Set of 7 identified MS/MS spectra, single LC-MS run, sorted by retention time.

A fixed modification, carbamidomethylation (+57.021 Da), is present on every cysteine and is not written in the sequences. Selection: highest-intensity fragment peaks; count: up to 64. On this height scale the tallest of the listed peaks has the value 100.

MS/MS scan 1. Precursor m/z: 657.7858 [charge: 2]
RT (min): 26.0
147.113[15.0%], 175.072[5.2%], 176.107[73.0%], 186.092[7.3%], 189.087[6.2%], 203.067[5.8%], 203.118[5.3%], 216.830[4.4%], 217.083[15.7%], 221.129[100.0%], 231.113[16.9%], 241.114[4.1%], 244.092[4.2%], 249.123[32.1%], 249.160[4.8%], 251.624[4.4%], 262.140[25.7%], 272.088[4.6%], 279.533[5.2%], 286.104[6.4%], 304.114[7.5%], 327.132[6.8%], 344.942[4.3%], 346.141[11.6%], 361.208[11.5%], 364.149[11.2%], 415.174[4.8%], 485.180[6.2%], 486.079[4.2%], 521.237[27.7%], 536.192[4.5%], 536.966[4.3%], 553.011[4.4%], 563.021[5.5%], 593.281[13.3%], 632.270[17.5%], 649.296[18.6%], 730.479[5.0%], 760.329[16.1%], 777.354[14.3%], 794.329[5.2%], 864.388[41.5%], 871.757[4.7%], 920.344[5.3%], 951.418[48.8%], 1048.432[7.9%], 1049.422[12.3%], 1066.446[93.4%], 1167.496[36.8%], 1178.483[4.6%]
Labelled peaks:
147.113 → y1 +K
262.140 → y2 +D
361.208 → y3 +V
521.237 → y4 +C
649.296 → y5 +Q
777.354 → y6 +Q
864.388 → y7 +S
951.418 → y8 +S
1066.446 → y9 +D
1167.496 → y10 +T
249.123 → b2 +FT
364.149 → b3 +D
794.329 → b7
632.270 → y5-17
760.329 → y6-17
1048.432 → y9-18
1049.422 → y9-17
231.113 → b2-18
346.141 → b3-18
221.129 → a2
175.072 → int SS
189.087 → int TD-28
203.067 → int DS
217.083 → int TD
286.104 → int TDS-18
304.114 → int TDS
Possible identities:
* FTDSSQQCVDK [0.99]

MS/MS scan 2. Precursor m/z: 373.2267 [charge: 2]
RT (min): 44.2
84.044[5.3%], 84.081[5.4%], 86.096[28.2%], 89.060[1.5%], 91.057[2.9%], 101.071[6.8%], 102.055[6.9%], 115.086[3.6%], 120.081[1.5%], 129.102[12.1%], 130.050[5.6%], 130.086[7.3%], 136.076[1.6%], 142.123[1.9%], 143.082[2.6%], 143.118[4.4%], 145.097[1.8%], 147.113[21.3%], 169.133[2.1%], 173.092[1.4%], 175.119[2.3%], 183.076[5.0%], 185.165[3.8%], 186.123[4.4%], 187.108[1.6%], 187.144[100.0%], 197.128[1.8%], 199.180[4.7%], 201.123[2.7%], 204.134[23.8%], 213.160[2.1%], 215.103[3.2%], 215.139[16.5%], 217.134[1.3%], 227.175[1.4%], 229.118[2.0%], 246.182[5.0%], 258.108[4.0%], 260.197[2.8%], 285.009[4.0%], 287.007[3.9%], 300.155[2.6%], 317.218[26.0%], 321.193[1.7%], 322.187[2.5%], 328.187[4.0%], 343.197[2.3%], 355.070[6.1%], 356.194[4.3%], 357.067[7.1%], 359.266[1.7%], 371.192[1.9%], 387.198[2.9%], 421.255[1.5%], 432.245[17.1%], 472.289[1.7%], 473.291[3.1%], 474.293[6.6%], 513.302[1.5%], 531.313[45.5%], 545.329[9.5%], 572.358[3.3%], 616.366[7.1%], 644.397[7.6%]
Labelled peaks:
147.113 → y1 +K
204.134 → y2 +G
317.218 → y3 +L
432.245 → y4 +D
531.313 → y5 +V
644.397 → y6 +L
215.139 → b2 +TL
129.102 → y1-18
130.086 → y1-17
186.123 → y2-18
187.108 → y2-17
513.302 → y5-18
197.128 → b2-18
187.144 → a2
185.165 → int LV-28
201.123 → int DL-28
213.160 → int LV
215.103 → int VD
229.118 → int DL
328.187 → int LVD
84.081 → immonium K-17
86.096 → immonium L/I
Possible identities:
* TLVDLGK [0.99]

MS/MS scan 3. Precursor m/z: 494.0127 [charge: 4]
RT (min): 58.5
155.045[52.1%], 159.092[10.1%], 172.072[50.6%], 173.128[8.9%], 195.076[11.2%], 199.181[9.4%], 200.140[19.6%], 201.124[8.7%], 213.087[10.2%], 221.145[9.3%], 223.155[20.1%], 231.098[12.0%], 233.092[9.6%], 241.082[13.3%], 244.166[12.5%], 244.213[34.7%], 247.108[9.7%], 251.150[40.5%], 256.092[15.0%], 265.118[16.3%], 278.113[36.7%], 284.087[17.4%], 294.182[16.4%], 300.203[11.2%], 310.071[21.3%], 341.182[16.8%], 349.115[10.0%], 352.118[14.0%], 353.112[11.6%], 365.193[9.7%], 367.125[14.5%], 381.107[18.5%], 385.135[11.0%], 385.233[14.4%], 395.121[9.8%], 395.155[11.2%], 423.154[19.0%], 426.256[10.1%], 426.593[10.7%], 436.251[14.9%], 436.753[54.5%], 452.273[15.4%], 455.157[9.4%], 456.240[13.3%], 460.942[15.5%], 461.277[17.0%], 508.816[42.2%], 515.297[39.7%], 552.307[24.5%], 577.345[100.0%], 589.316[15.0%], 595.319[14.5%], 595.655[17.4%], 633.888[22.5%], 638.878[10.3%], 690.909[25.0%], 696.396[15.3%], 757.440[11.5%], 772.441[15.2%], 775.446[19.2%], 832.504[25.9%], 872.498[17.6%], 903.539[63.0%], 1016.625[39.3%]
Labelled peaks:
294.182 → y2 +FK
832.504 → y7
903.539 → y8 +A
452.273 → y8(2+)
1016.625 → y9 +L
508.816 → y9(2+)
577.345 → y10(2+) +H
385.233 → y10(3+)
633.888 → y11(2+) +I
690.909 → y12(2+) +N
460.942 → y12(3+)
772.441 → y13(2+) +Y
515.297 → y13(3+)
172.072 → b2 +GN
155.045 → b2-17
284.087 → b3-17
223.155 → int IH-28
251.150 → int IH
278.113 → int YN
365.193 → int NIH
461.277 → y12(3+) isotope
Possible identities:
* GNEEYNIHLASVRPVFK [0.99]

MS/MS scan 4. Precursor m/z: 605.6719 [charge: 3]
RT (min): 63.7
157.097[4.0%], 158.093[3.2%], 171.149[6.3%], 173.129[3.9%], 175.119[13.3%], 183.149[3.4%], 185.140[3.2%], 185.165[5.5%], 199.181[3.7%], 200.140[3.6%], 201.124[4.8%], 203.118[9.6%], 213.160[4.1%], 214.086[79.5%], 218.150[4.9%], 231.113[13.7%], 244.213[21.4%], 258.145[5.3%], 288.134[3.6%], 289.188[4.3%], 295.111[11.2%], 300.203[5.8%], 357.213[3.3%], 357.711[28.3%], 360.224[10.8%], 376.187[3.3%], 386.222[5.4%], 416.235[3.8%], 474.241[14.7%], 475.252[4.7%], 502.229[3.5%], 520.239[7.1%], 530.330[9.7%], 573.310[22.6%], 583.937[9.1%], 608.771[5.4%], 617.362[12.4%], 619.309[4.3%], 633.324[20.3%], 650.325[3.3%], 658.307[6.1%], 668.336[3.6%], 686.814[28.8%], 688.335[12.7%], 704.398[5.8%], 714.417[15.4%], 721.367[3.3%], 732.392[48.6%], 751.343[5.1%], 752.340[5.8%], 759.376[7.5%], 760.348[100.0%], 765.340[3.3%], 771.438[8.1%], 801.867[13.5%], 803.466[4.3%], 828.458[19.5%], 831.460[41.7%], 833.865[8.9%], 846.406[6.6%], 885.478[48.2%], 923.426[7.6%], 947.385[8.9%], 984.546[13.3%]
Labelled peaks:
218.150 → y2 +AK
289.188 → y3 +A
360.224 → y4 +A
530.330 → y6 +GL
617.362 → y7 +S
714.417 → y8 +P
357.711 → y8(2+)
771.438 → y9 +G
386.222 → y9(2+)
828.458 → y10 +G
885.478 → y11 +G
984.546 → y12 +V
258.145 → b2 +KE
520.239 → b4 +FD
633.324 → b5 +I
732.392 → b6 +V
831.460 → b7 +V
416.235 → b7(2+)
200.140 → y2-18
201.124 → y2-17
502.229 → b4-18
704.398 → a6
803.466 → a7
376.187 → int FDI
475.252 → int FDIV
Possible identities:
* KEFDIVVVGGGPSGLAAAK [0.99]

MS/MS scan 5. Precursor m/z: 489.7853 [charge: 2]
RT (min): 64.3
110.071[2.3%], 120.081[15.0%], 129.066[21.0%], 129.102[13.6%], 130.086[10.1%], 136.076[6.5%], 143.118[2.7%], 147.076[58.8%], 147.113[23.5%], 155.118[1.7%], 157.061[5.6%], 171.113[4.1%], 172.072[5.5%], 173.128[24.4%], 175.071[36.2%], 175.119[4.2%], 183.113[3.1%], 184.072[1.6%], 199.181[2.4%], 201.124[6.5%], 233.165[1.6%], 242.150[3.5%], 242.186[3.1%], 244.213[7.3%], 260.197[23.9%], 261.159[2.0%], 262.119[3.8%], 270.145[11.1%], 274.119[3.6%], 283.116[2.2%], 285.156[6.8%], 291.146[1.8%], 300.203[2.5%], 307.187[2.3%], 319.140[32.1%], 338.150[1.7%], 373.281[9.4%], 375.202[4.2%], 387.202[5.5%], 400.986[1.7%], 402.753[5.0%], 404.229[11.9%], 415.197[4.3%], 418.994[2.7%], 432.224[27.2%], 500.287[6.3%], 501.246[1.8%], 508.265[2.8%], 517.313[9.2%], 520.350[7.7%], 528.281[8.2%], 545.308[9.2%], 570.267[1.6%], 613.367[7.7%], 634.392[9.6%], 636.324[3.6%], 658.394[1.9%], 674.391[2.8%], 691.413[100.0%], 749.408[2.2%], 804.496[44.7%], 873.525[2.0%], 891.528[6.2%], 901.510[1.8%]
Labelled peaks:
147.113 → y1 +K
260.197 → y2 +L
373.281 → y3 +I
520.350 → y4 +F
634.392 → y5 +N
691.413 → y6 +G
804.496 → y7 +L
402.753 → y7(2+)
891.528 → y8 +S
175.071 → b2 +SS
129.102 → y1-18
130.086 → y1-17
242.186 → y2-18
674.391 → y6-17
873.525 → y8-18
157.061 → b2-18
270.145 → b3-18
147.076 → a2
143.118 → int LG-28
171.113 → int LG
172.072 → int GN
173.128 → int SL-28
183.113 → int SL-18
201.124 → int SL
233.165 → int FI-28
261.159 → int FI
262.119 → int NF
285.156 → int LGN
319.140 → int GNF
375.202 → int NFI
432.224 → int LGNF
120.081 → immonium F
Possible identities:
* SSLGNFILK [0.99]

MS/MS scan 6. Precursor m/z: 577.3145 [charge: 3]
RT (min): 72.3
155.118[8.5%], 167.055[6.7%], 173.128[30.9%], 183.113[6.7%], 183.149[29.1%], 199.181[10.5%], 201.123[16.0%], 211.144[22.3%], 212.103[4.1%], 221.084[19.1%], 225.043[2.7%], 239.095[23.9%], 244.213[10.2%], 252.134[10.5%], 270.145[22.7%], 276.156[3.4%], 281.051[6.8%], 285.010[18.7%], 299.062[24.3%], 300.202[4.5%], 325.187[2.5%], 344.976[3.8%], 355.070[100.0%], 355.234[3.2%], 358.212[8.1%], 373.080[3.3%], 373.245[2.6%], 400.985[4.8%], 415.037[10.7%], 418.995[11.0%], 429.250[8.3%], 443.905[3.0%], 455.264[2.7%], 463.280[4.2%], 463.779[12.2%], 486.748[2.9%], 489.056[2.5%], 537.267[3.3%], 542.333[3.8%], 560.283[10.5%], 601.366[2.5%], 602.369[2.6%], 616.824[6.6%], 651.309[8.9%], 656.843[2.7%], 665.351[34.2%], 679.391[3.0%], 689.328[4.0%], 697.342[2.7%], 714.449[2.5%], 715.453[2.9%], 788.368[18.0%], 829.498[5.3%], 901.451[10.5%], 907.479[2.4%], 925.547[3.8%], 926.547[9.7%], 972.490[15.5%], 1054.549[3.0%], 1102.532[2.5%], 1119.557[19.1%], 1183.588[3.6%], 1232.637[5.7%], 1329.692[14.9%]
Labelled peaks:
276.156 → y2 +EK
537.267 → y4 +NF
651.309 → y5 +N
788.368 → y6 +H
901.451 → y7 +L
972.490 → y8 +A
486.748 → y8(2+)
1119.557 → y9 +F
560.283 → y9(2+)
1232.637 → y10 +L
616.824 → y10(2+)
1329.692 → y11 +P
665.351 → y11(2+)
201.123 → b2 +LS
1102.532 → y9-17
656.843 → y11-17(2+)
183.113 → b2-18
270.145 → b3-18
173.128 → a2
358.212 → int PLF
429.250 → int PLFA
542.333 → int PLFAL
679.391 → int PLFALH
Possible identities:
* LSSIPLFALHNNFEK [0.99]

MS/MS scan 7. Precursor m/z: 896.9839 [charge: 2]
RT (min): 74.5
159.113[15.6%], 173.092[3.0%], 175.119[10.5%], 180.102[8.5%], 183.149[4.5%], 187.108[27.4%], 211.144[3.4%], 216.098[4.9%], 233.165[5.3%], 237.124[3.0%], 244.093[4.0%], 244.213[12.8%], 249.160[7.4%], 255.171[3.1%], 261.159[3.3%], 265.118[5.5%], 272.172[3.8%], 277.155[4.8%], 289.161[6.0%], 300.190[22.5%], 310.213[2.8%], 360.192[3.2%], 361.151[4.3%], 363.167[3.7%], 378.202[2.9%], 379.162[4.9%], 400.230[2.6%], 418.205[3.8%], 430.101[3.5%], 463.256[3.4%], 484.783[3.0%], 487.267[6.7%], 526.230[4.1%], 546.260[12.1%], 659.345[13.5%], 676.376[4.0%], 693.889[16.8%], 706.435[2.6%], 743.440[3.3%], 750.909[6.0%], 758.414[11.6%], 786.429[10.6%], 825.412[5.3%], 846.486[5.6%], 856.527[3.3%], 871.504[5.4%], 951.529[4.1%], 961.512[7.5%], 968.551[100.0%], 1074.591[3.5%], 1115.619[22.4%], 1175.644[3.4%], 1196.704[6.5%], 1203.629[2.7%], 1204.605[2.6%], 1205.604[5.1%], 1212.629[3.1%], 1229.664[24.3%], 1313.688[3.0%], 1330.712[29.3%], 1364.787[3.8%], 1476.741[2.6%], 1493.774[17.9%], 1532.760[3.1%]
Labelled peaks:
175.119 → y1 +R
289.161 → y2 +N
418.205 → y3 +E
546.260 → y4 +Q
659.345 → y5 +I
758.414 → y6 +V
871.504 → y7 +I
968.551 → y8 +P
484.783 → y8(2+)
1115.619 → y9 +F
1229.664 → y10 +N
1330.712 → y11 +T
1493.774 → y12 +Y
187.108 → b2 +SV
300.190 → b3 +I
463.256 → b4 +Y
825.412 → b7 +TNF
951.529 → y8-17
1212.629 → y10-17
1313.688 → y11-17
1476.741 → y12-17
159.113 → a2
183.149 → int PI-28
211.144 → int PI
216.098 → int TN
237.124 → int YT-28
244.093 → int EN
249.160 → int IY-28
265.118 → int YT
277.155 → int IY
310.213 → int PIV
360.192 → int IYT-18
361.151 → int YTN-18
363.167 → int TNF
378.202 → int IYT
379.162 → int YTN
526.230 → int YTNF
Possible identities:
* SVIYTNFPIVIQENR [0.99]

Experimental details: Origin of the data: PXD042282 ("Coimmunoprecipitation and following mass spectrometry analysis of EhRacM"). The sample originates from Entamoeba histolytica HM-1:IMSS. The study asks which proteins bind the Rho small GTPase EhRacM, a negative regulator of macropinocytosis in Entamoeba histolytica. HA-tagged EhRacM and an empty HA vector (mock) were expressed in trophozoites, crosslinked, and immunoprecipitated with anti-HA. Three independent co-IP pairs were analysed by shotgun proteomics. DSP crosslinking, anti-HA agarose immunoprecipitation, HA-peptide elution; SP3 cleanup, reduction/alkylation, on-bead trypsin digestion; nanoLC C18 reverse-phase, Orbitrap Fusion Lumos DDA with HCD; Mascot/Scaffold search. Sample details: strain: HM-1:IMSS; material: trophozoites; genotype: HA-EhRacM overexpression; treatment: DSP crosslinking; medium: BIS medium; extract: anti-HA co-immunoprecipitation eluate. For digestion, trypsin was used. Instrument = Orbitrap Fusion Lumos.